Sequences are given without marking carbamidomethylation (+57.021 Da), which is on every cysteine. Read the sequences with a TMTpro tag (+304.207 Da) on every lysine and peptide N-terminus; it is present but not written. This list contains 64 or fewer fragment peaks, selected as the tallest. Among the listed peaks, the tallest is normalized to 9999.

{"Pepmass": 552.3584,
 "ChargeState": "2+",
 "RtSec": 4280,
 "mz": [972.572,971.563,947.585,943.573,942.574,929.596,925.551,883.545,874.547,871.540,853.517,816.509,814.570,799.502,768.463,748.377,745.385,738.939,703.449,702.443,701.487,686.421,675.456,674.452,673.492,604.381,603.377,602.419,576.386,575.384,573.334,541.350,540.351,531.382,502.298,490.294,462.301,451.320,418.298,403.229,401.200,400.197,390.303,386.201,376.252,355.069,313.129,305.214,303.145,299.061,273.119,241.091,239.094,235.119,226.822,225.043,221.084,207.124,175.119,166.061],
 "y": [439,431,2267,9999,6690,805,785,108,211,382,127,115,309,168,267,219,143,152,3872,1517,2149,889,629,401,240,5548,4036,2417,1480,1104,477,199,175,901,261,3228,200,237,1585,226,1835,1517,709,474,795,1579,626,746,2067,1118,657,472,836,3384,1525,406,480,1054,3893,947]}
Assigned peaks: 175.119 [y1], 273.119 [y2-NH3], 305.214 [cleaved tag], 386.201 [y3-NH3], 390.303 [a1], 403.229 [y3], 418.298 [b1], 502.298 [y4], 531.382 [b2], 573.334 [y5], 602.419 [b3], 673.492 [a4], 686.421 [y6], 701.487 [b4], 814.570 [b5], 929.596 [b6]
Interpretation: IIAVIDR
Confidence: very strong, 98%
Formula: C44[13C]7H91N11[15N]2O13
Error: -1.1 ppm
Share of listed intensity explained: 21%
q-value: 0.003
Observed mass: 1102.702 Da
Order taken from the database: none

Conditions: For digestion, trypsin was used. Instrument for these spectra: Orbitrap Fusion Lumos.